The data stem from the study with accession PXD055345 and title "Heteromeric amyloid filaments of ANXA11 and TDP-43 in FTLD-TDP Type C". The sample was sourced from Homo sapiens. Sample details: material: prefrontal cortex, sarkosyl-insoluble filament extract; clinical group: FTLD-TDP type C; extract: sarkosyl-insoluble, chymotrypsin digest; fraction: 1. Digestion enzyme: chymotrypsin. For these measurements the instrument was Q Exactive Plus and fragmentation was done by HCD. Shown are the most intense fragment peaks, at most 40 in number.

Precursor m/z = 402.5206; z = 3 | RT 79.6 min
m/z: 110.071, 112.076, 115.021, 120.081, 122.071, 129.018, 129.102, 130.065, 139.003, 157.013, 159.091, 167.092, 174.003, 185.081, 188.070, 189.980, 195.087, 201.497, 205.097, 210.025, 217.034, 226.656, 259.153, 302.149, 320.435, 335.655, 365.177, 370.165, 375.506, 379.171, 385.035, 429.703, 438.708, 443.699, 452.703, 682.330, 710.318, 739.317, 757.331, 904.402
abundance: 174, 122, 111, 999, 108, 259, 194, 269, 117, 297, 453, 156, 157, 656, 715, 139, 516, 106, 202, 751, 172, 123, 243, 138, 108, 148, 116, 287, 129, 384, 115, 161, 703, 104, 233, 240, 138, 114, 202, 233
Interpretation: GHFGRDSFPW, probability 0.99
Modifications: none | Chemical formula: C57H72N16O14 | Precursor error: -1.2 ppm | Bond coverage: 5 of 9 | Source protein: S-adenosylmethionine synthase isoform type-2 (MAT2A, P31153) | Protein positions: 378-387 | Stretches of unproven order: G1-H2, F3-D6
Annotated peaks:
mz,ion
205.097,y1 +W
302.149,y2 +P
195.087,b2 +GH
335.655,b6^2+
757.331,b7 +S
379.171,b7^2+
904.402,b8 +F
452.703,b8^2+
739.317,b7-18
370.165,b7-18^2+
443.699,b8-18^2+
167.092,a2
110.071,imm. H
120.081,imm. F
159.091,imm. W